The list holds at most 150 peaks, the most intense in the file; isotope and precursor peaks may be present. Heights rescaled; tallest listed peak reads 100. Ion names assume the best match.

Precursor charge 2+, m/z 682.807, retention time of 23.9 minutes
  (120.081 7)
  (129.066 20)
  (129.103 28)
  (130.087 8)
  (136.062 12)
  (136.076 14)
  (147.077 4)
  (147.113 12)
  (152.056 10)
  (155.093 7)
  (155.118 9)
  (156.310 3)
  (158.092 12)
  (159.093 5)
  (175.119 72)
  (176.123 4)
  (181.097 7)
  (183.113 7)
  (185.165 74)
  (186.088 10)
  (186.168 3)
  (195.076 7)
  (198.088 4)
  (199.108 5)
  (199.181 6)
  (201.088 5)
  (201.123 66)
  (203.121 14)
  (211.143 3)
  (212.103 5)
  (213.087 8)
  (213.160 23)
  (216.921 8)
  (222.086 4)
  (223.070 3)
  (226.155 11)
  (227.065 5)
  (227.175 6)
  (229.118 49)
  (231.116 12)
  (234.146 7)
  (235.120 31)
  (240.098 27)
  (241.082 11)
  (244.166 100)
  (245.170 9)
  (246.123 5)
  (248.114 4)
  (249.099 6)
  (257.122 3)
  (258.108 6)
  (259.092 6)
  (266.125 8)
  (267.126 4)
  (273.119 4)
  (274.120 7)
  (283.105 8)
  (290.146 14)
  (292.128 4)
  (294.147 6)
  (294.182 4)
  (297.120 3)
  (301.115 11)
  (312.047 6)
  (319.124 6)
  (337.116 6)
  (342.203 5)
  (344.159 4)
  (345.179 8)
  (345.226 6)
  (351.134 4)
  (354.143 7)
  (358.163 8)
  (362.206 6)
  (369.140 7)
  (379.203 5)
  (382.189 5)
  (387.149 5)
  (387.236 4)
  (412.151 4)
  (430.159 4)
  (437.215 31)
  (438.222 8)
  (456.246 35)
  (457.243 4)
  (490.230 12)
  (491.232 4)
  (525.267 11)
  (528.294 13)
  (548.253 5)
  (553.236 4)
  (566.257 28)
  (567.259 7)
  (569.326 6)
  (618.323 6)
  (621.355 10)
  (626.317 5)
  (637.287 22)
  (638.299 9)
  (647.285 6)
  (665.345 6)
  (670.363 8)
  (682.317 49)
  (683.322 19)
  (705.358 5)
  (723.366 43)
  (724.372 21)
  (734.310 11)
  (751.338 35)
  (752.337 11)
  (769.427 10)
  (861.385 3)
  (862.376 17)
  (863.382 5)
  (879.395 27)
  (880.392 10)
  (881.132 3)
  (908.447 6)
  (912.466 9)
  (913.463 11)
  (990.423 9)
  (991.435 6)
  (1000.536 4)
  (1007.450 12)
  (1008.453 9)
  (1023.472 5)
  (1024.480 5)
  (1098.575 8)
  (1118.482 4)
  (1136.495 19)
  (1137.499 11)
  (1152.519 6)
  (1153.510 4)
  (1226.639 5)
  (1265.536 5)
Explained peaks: 175.119 [y1 +R]; 290.146 [y2 +D]; 437.215 [y3 +F]; 566.257 [y4 +E]; 637.287 [y5 +A]; 751.338 [y6 +N]; 879.395 [y7 +Q]; 1007.450 [y8 +Q]; 1136.495 [y9 +E]; 1265.536 [y10 +E]; 229.118 [b2 +VE]; 358.163 [b3 +E]; 158.092 [y1-NH3]; 273.119 [y2-NH3]; 548.253 [y4-H2O]; 734.310 [y6-NH3]; 861.385 [y7-H2O]; 862.376 [y7-NH3]; 990.423 [y8-NH3]; 1118.482 [y9-H2O]; 201.123 [a2]; 369.140 [EEQ-H2O internal]; 387.149 [EEQ internal]; 120.081 [immonium F]; 176.123 [y1 isotope]; 438.222 [y3 isotope]; 567.259 [y4 isotope]; 752.337 [y6 isotope]; 863.382 [y7-NH3 isotope]; 880.392 [y7 isotope]; 991.435 [y8-NH3 isotope]; 1008.453 [y8 isotope]; 1137.499 [y9 isotope]
Plausible peptides: {"VEEQQNAEFDR": "99%"}
Modifications: none
Formula: C56H85N17O23
Monoisotopic mass: 1363.6004 Da
Bond coverage: 10 of 10
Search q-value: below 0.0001
Protein match: ATP-binding protein Uup (uup, B4EVC7)
Location: 251-261
Neutral mass: 1363.599 Da
Likely also present: IVEDGQPTYQSK (2+, m/z 682.84): 147.113 [y1]; 213.160 [b2]; 234.146 [y2]; 342.203 [b3]; 362.206 [y3]; 525.267 [y4]; 626.317 [y5]; 723.366 [y6]; 908.447 [y8]; 1023.472 [y9]; 1152.519 [y10]

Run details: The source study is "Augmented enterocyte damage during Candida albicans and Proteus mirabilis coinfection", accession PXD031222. Species in the dataset: Candida albicans and Proteus mirabilis HI4320. The enzyme used for digestion was trypsin. The peptides were measured on Q Exactive HF.